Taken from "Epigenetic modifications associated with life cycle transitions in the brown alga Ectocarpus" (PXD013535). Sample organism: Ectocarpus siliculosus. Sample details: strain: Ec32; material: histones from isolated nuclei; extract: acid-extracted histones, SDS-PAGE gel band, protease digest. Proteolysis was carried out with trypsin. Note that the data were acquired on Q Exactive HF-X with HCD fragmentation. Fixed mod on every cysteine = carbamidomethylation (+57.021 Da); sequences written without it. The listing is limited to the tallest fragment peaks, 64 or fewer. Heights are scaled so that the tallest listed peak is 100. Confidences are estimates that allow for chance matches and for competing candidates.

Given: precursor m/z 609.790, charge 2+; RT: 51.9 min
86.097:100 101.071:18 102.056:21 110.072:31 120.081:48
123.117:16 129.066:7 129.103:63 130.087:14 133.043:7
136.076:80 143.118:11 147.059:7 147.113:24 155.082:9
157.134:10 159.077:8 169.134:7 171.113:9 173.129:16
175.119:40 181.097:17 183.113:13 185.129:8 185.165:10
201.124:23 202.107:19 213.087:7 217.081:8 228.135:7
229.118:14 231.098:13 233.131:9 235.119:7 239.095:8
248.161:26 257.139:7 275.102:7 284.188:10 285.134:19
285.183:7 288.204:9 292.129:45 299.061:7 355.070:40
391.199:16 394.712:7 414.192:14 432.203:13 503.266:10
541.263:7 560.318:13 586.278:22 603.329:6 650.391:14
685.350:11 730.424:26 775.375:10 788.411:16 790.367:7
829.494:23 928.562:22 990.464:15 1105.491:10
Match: LDGGTGDEIWR
How sure: 0.99
PTMs: none | Chemical formula: C52H79N15O19 | Bonds covered: 5 of 10 | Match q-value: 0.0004
What each peak is: 86.097 Imm-L/I | 102.056 Imm-E | 175.119 y1 | 201.124 a2 | 229.118 b2 | 603.329 y4 | 775.375 y6 | 990.464 y9 | 1105.491 y10
Likely also present: HFFPGVQM(ox)LSEETEPEKADTK, 4+, precursor 609.79. Ions: 147.113 y1 | 248.161 y2 | 285.134 b2 | 432.203 b3 | 586.278 b5 | 685.350 b6 | 788.411 y7